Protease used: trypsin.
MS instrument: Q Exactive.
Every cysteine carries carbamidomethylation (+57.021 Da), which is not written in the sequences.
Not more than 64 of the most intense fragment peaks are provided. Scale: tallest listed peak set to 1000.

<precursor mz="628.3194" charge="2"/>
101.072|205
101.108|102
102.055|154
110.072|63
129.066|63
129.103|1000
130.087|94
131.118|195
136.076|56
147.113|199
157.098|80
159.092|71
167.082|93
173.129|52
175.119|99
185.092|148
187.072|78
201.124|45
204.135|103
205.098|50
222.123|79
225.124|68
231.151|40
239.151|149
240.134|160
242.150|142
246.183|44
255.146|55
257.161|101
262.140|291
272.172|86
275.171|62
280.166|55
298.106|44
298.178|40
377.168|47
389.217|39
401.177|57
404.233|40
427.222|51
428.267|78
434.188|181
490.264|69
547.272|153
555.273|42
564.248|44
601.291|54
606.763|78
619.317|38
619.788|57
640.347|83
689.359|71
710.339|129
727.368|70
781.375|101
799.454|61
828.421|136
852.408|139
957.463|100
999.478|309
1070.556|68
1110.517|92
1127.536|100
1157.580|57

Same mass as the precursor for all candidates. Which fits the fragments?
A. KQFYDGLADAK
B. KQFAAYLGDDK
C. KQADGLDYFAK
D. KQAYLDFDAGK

Select B (KQFAAYLGDDK).

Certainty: 99%
Labelled peaks: y1-H2O at 129.103, y9 at 999.478, y2 at 262.140, imm. Q at 101.072, y1 at 147.113, y4 at 434.188, b2-NH3 at 240.134, y5 at 547.272, b2-H2O at 239.151, y8 at 852.408, y6 at 710.339, a1 at 101.108, b2 at 257.161, y7 at 781.375, y10 at 1127.536, y1-NH3 at 130.087, y10-NH3 at 1110.517, imm. Y at 136.076, y3 at 377.168, b10^2 at 555.273, b3 at 404.233, parent-H2O^2 at 619.317